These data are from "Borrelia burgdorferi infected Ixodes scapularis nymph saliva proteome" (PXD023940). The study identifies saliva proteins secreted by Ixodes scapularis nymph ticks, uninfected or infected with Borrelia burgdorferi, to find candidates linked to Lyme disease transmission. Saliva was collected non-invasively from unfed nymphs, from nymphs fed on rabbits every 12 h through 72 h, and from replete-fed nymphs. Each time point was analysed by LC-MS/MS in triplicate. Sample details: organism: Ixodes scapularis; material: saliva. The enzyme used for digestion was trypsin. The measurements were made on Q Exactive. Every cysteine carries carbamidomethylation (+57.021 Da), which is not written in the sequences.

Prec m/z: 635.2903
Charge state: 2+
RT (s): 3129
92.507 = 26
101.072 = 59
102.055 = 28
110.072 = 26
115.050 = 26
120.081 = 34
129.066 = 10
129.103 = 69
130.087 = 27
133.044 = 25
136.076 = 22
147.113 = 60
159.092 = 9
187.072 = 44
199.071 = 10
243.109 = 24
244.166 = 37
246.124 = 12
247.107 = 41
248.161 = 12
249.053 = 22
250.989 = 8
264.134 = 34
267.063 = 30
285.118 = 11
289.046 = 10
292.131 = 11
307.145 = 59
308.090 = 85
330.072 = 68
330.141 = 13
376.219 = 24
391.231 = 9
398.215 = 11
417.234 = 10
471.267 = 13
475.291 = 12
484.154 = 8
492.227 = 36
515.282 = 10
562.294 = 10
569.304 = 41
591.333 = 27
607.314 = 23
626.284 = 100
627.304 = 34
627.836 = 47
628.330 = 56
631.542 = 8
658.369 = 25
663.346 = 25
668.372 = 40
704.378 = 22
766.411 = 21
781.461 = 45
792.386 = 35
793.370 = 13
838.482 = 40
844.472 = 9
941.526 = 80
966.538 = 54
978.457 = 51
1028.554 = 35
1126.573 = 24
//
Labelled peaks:
a1 101.072
imm E 102.055
y1-H2O 129.103
y1-NH3 130.087
imm Y 136.076
y1 147.113
imm W 159.092
y2 248.161
a2 264.134
b2 292.131
y4 376.219
y5 562.294
parent-H2O++ 626.284
y6 663.346
y7 792.386
y9 978.457
Possible identities:
#1 QYGEETWGATK (prob. 0.99)
Modifications: none
Chemical formula: C56H80N14O20
Calculated monoisotopic mass: 1268.5673 Da
Bond coverage: 7 of 10
Order not fixed by the main ion series: Q1-Y2, G3-E4, G8-A9